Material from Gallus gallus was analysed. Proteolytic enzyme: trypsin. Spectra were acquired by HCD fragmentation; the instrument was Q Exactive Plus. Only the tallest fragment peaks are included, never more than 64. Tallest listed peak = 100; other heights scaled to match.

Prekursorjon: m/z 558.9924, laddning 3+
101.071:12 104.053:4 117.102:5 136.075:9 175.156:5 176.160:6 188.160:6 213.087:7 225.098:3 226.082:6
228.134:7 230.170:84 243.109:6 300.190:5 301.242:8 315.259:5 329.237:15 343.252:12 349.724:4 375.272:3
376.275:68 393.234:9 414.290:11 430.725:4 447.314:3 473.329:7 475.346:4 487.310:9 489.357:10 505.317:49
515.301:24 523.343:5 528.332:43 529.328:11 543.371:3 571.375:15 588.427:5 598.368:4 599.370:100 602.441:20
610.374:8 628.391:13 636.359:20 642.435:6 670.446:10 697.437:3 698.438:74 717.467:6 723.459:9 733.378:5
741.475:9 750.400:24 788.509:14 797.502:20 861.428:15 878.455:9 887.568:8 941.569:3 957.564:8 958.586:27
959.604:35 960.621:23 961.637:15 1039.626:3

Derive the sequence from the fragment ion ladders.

Converting the precursor at m/z 558.9924 (3+) to neutral mass gives 1673.955 Da.

With water plus a proton (19.018) as the starting point, the y ladder from the C-terminus reads:
y1 376.275: +357.257 = K(+229.16)
y2 505.317: +129.042 = E
y3 636.359: +131.042 = M
y4 750.400: +114.041 = N
y5 878.455: +128.055 = Q
Remainder from the last y ion to MH+: 796.51 = a gap that this step does not resolve

Stepping through the b ions from the N-terminus, beginning from a proton (1.007):
b1 343.252: +342.245 = L/I with the terminal +229.16
b2 414.290: +71.038 = A
b3 528.332: +114.042 = N
b4 599.370: +71.038 = A
b5 698.438: +99.068 = V
b6 797.502: +99.064 = V

Matched peptide: (+229.16)-IANAVVQNMEK(+229.16). Calculated mass: 1673.954 Da. The masses do not tell L from I, so that choice is not read from the ladders.

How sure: very high
Interpreted peaks: 599.370 b(4), 230.170 whole tag, 698.438 b(5), 376.275 y(1), 505.317 y(2), 528.332 b(3), 750.400 y(4), 636.359 y(3), 797.502 b(6), 861.428 y(5)-NH3, 571.375 a(4), 343.252 b(1), 101.071 imm. Q, 414.290 b(2), 670.446 a(5), 878.455 y(5), 487.310 y(2)-H2O, 228.134 VQ internal, 243.109 QN internal, 733.378 y(4)-NH3, 315.259 a(1), 104.053 imm. M, 430.725 y(5)-H2O^2